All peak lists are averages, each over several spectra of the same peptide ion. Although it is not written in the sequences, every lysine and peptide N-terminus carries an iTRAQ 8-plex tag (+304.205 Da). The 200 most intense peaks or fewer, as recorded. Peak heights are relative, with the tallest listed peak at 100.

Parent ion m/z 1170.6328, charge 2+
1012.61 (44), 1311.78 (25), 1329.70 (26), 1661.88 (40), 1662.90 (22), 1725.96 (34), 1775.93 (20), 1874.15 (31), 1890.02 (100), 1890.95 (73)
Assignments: 1012.61 = y6; 1311.78 = y9 +AVE; 1725.96 = y13; 1661.88 = b12; 1890.02 = b14 +ID; 1662.90 = b12 iso1; 1890.95 = b14 iso1
Ranked matches:
#1 YFSPTEAVEYGIIDK (0.90)
Modified residues: only the fixed ones; Formula: C95[13C]14H166N22[15N]2O32; Theoretical neutral mass: 2339.2510 Da; Share of listed intensity explained: 81%; Source protein: ATP-dependent Clp protease proteolytic subunit-related protein 4, chloroplastic (CLPR4, Q8LB10); Residues: 268-282; Species: Arabidopsis thaliana; Stretches of unproven order: Y1-F2, S3-E6, A7-E9, Y10-I12, I13-D14

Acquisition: The sample was sourced from Arabidopsis thaliana. Peptide fragmentation: CID. Fragments were measured at unit resolution, so match them within 0.5 m/z.